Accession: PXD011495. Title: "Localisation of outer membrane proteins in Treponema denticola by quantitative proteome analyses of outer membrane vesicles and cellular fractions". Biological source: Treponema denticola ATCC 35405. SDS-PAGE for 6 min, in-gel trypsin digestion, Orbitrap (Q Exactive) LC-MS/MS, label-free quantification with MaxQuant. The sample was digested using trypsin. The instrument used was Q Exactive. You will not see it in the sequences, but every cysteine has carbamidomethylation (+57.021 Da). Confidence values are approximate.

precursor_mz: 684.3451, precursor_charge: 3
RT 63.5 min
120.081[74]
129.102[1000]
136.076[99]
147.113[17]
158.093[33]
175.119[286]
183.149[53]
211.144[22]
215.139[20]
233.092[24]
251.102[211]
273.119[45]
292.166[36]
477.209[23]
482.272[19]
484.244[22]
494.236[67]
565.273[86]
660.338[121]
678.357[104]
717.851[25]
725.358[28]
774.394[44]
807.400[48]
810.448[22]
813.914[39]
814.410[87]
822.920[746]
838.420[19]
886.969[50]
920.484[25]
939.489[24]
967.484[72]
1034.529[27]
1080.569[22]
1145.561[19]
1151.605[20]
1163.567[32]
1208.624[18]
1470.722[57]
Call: DYKPLDRENLELAGFDR
Confidence: very strong, 99%
Modifications: none | Formula: C90H139N25O30 | Error: +0.7 ppm | Cleavages seen: 13 of 16 | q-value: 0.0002 | Source protein: Pyridine nucleotide-disulphide oxidoreductase family protein (TDE_2167, Q73KQ0) | Location: 789-805 | Measured neutral mass: 2050.013 Da | Order not fixed by the main ion series: D1-Y2, G14-D16
Peaks accounted for:
120.081: immonium F
136.076: immonium Y
158.093: y1-NH3+
175.119: y1+
183.149: int(PL-CO)
211.144: int(PL)
251.102: a2+
273.119: y2-NH3+
292.166: int(YK)
477.209: y4-NH3+
482.272: int(PLDR)
494.236: y4+
565.273: y5+
660.338: y11++
678.357: y6+
717.851: y12++
725.358: int(PLDREN)
774.394: y13++
807.400: y7+
813.914: y14-H2O++
814.410: y14-NH3++
822.920: y14++
886.969: y15++
920.484: y8+
1034.529: y9+
1145.561: y10-H2O+
1163.567: y10+